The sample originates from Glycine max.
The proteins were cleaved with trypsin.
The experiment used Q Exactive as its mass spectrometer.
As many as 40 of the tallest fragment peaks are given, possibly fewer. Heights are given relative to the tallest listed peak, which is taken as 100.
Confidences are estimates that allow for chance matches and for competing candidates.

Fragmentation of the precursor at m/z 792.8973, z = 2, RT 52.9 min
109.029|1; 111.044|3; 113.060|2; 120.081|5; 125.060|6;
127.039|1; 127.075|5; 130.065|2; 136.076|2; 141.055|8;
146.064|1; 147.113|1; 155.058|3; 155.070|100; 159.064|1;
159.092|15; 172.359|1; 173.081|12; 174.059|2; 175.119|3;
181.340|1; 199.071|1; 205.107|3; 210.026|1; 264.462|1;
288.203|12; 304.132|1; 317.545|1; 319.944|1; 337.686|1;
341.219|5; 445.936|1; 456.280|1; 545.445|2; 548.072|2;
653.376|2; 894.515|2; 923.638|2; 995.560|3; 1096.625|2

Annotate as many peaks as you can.
175.119 [y1 +R], 288.203 [y2 +L], 653.376 [y5 +HLD], 894.515 [y7 +LQ], 995.560 [y8 +T], 1096.625 [y9 +T], 174.059 [b1 +(+42.01)-M], 146.064 [a1], 159.092 [imm. W]

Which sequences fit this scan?
(+42.01)-MEWTTLQHLDLR, probability 0.99